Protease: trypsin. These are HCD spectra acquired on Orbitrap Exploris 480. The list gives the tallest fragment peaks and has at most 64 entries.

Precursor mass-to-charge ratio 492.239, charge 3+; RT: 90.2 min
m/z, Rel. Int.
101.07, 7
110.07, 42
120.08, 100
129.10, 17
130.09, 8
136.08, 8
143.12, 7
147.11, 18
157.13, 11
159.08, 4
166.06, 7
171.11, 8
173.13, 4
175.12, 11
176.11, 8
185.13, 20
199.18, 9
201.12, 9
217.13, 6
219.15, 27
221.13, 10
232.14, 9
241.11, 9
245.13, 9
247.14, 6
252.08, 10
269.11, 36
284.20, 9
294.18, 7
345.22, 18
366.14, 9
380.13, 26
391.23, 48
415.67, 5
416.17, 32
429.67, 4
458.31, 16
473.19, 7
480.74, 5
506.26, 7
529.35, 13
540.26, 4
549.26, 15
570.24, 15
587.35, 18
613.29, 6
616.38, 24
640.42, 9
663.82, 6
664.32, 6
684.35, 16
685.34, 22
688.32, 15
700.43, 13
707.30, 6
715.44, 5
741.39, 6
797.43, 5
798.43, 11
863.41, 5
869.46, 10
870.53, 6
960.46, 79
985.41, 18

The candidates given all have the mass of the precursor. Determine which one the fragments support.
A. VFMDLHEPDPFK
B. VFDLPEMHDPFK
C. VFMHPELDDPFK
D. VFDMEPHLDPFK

The peptide is VFMHPELDDPFK (C).

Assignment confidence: 99%
Peak assignments:
| m/z | ion |
|---|---|
| 110.07 | Imm-H |
| 120.08 | Imm-F |
| 129.10 | y1-H2O |
| 130.09 | y1-NH3 |
| 147.11 | y1 |
| 217.13 | internal PF-CO |
| 219.15 | a2 |
| 241.11 | internal MH-CO |
| 245.13 | internal PF |
| 247.14 | b2 |
| 269.11 | internal MH |
| 294.18 | y2 |
| 391.23 | y3 |
| 416.17 | internal FMH |
| 473.19 | internal ELDD |
| 480.74 | y8^2 |
| 506.26 | y4 |
| 540.26 | y9-H2O^2 |
| 549.26 | y9^2 |
| 570.24 | internal PELDD |
| 688.32 | y11^2 |
| 863.41 | y7 |
| 960.46 | y8 |